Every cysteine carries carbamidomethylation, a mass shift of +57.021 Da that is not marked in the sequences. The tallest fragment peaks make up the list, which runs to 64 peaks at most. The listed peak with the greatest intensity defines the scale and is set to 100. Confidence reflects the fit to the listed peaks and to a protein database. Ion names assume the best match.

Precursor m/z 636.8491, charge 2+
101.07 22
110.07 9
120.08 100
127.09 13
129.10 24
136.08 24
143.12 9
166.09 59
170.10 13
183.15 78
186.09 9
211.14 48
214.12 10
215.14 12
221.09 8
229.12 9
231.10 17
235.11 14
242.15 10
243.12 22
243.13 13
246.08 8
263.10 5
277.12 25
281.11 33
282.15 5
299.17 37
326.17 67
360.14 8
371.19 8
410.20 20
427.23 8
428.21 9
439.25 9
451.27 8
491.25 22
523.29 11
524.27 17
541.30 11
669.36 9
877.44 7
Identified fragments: 101.07 is imm. Q; 120.08 is imm. F; 166.09 is y1; 215.14 is a2; 243.13 is b2; 263.10 is y2-H2O; 281.11 is y2; 299.17 is internal-QGI; 326.17 is internal-PLD; 371.19 is b3; 410.20 is b4-H2O; 427.23 is internal-QGIQ; 428.21 is b4; 439.25 is internal-LPLD; 491.25 is y4; 523.29 is b5-H2O; 524.27 is b5-NH3; 541.30 is b5; 669.36 is b6
Peptide call: LEQGIQLPLDF
Reliability: secure
Formula: C59H93N13O18; Calculated monoisotopic mass: 1271.6762 Da; Explained intensity: 56%; Backbone bonds with an ion: 8 of 10; Source protein: Parotid secretory protein (Q0PMN3); Species: Equus caballus; Neutral mass: 1271.684 Da; Order taken from the database: L1-E2, P8-L9

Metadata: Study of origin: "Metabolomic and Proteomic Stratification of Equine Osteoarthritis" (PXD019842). Origin (species): Equus caballus. Experimental condition: material: synovial fluid; extract: ProteoMiner depleted. The sample was digested using trypsin. MS used: Q Exactive.